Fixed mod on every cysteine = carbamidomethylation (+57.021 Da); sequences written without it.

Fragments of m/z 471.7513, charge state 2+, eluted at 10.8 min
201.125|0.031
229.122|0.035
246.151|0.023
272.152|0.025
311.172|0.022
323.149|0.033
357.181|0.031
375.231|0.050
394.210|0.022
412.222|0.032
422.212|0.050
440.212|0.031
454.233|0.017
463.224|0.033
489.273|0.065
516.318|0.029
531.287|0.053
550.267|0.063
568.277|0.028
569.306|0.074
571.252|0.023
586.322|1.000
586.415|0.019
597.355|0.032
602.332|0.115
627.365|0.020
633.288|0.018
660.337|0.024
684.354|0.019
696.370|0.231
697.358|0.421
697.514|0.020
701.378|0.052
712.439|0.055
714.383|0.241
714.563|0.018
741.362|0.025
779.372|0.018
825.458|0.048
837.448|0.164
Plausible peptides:
* DLQPNVEK (99%)
PTMs: none
Formula: C40H67N11O15
Precursor error: +6.6 ppm
Intensity explained: 70%
Bond coverage: 4 of 7
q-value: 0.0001
Residues the ladder does not order: D1-L2, V6-K8
Peak assignments: 586.32 = y5 | 697.36 = y6-NH3 | 714.38 = y6 | 696.37 = y6-H2O | 569.31 = y5-NH3 | 489.27 = y4 | 550.27 = b5-H2O | 375.23 = y3 | 229.12 = b2 | 357.18 = b3 | 201.13 = a2 | 568.28 = b5 | 311.17 = internal PNV | 779.37 = b7-NH3 | 454.23 = b4

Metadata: The sample was taken from Phytophthora nicotianae. Cleaved with trypsin. Instrument of acquisition: timsTOF Pro.